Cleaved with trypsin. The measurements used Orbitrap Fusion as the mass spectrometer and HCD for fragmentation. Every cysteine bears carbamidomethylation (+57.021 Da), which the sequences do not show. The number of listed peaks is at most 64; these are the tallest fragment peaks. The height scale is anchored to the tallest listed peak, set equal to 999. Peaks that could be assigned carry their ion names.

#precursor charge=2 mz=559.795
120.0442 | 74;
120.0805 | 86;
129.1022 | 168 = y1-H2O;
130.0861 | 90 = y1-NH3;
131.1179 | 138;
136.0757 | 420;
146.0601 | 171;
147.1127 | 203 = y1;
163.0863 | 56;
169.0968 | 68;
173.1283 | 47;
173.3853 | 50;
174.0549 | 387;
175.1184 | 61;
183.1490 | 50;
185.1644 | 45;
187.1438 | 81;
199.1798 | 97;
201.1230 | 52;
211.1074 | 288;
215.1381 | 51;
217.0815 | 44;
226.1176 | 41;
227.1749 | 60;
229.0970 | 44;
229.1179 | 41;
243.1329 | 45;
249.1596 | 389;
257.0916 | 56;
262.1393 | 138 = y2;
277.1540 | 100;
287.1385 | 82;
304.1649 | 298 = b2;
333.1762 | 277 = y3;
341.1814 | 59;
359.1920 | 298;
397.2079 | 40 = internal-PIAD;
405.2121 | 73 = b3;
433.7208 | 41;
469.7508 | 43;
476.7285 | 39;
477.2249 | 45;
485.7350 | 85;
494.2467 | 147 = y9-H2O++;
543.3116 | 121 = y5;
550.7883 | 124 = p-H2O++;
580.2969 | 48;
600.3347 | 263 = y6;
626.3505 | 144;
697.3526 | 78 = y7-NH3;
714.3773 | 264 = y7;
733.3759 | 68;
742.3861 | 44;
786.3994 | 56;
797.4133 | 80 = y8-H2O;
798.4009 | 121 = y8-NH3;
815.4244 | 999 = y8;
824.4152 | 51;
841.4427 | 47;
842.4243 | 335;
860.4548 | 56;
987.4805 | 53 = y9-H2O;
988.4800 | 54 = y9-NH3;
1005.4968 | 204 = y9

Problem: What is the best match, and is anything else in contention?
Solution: LW(+3.99)TNGPIADK
Est. probability: 0.90

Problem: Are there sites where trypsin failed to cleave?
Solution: Missed cleavages: none.

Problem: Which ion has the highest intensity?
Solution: The annotation at m/z 815.4244 is y8, which stands for the last 8 residues (TNGPIADK), charge 1+.